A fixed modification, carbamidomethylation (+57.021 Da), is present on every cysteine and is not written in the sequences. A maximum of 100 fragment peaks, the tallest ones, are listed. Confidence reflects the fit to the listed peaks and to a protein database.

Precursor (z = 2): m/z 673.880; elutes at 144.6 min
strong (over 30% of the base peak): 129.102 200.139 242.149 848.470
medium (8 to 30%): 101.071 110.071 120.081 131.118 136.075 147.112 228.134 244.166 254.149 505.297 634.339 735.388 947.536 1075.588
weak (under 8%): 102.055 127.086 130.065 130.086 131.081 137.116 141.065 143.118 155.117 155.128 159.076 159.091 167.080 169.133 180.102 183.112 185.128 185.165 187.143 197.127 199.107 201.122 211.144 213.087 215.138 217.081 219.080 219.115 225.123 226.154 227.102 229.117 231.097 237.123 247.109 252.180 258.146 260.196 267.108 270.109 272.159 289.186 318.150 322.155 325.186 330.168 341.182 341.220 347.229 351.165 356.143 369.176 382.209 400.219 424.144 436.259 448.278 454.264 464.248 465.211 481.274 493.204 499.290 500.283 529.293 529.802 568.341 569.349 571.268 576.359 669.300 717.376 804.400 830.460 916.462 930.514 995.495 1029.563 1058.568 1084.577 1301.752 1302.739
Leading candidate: GTIQVITQ(+0.98)GTSLK
Assignment confidence: very strong
Formula: C58H103N15O21
Matched intensity: 48%
From protein: D-3-phosphoglycerate dehydrogenase (PHGDH, O43175)
Position in protein: 352-364
Protein's organism: Homo sapiens
Matched peaks: 101.071 = imm(Q); 129.102 = y1-H2O; 130.086 = y1-NH3; 131.081 = a2; 141.065 = b2-H2O; 147.112 = y1; 159.076 = b2; 244.166 = a3; 254.149 = b3-H2O; 260.196 = y2; 272.159 = b3; 341.220 = internal-IQV; 347.229 = y3; 382.209 = b4-H2O; 400.219 = b4; 448.278 = y4; 481.274 = b5-H2O; 499.290 = b5; 505.297 = y5; 529.293 = y10-H2O++; 634.339 = y6; 717.376 = y7-H2O; 735.388 = y7; 830.460 = y8-H2O; 848.470 = y8; 930.514 = y9-NH3; 947.536 = y9; 1058.568 = y10-NH3; 1075.588 = y10

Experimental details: Material from Homo sapiens was analysed. Digestion was done with trypsin. Acquired with HCD fragmentation.